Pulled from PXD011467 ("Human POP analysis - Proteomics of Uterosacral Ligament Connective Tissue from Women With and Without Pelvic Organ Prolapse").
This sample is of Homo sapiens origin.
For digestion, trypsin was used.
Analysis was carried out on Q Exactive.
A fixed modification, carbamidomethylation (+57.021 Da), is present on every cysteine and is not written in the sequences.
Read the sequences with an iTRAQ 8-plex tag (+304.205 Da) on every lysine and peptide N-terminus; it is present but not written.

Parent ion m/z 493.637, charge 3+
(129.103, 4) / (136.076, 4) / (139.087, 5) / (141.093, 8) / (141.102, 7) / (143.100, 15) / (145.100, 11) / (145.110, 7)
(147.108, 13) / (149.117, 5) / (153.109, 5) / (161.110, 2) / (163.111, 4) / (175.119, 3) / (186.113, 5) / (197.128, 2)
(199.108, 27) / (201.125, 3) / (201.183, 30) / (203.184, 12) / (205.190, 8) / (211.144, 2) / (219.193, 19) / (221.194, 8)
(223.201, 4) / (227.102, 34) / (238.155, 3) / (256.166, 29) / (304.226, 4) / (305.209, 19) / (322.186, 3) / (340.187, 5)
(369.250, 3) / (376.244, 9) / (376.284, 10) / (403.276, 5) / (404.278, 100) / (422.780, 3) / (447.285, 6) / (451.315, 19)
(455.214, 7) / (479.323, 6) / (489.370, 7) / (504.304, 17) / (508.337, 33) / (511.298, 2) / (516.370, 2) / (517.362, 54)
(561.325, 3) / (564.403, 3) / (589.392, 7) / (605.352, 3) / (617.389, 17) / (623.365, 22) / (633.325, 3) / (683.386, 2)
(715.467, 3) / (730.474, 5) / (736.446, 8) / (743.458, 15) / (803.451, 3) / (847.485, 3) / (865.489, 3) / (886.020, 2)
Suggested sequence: VIPELN(deam)GK
Certainty: high
Mods: deamidation on N6
Molecular formula: C53[13C]14H115N15[15N]2O19
Calculated monoisotopic mass: 1477.8966 Da
Intensity explained: 45%
Backbone bonds with an ion: 7 of 7
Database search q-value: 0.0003
Taxon: Homo sapiens
Residues the ladder does not order: none
Matched peaks: 451.32 (y1 +K), 508.34 (y2 +G), 623.37 (y3 +N(deam)), 736.45 (y4 +L), 865.49 (y5 +E), 404.28 (b1 +V), 517.36 (b2 +I), 743.46 (b4 +PE), 605.35 (y3-H2O), 847.49 (y5-H2O), 376.28 (a1), 489.37 (a2), 715.47 (a4), 340.19 (internal IPE), 455.21 (internal PELN(deam)), 305.21 (tag ion)